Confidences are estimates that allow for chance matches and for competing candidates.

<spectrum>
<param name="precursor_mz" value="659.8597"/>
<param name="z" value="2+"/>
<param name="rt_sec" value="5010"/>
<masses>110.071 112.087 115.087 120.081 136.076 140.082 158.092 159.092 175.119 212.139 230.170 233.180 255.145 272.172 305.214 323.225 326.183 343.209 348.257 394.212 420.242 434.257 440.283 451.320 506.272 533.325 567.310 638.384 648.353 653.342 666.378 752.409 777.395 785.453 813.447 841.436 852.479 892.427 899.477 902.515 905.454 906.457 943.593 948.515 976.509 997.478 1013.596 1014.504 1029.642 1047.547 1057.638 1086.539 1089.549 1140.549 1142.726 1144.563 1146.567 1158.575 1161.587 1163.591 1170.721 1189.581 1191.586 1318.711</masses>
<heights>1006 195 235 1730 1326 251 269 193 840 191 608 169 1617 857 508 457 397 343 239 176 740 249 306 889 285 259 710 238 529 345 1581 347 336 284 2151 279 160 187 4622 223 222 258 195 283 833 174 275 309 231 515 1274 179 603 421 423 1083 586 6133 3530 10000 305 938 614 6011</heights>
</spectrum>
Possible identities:
  (+304.21)-DFVFYAPR	confident
PTMs: a TMTpro tag on the N-terminus
Precursor error: +0.5 ppm
Bonds covered: 7 of 7
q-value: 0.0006
Peptide ends: one end was not made by the enzyme
Stretches of unproven order: none
Peaks accounted for: imm(R-NH3) at 112.087 | imm(F) at 120.081 | imm(Y) at 136.076 | y1-NH3 at 158.092 | y1 at 175.119 | y2-NH3 at 255.145 | y2 at 272.172 | whole tag at 305.214 | y3-NH3 at 326.183 | y3 at 343.209 | int. FVF at 394.212 | b1 at 420.242 | y4 at 506.272 | b2 at 567.310 | a3 at 638.384 | y5 at 653.342 | b3 at 666.378 | y6 at 752.409 | a4 at 785.453 | b4 at 813.447 | y7 at 899.477 | a5 at 948.515 | b5 at 976.509 | b6 at 1047.547 | prec at 1318.711

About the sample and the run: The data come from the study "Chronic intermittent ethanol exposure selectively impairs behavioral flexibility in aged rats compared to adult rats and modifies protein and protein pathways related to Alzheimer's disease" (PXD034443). The specimen is from Rattus norvegicus. Sample details: material: hippocampus; time: young adult (8 weeks old at start); tmt mix: ethanol gavage and water gavage rats; fraction: 8. Enzyme used for proteolysis: trypsin. MS/MS acquired on Q Exactive HF.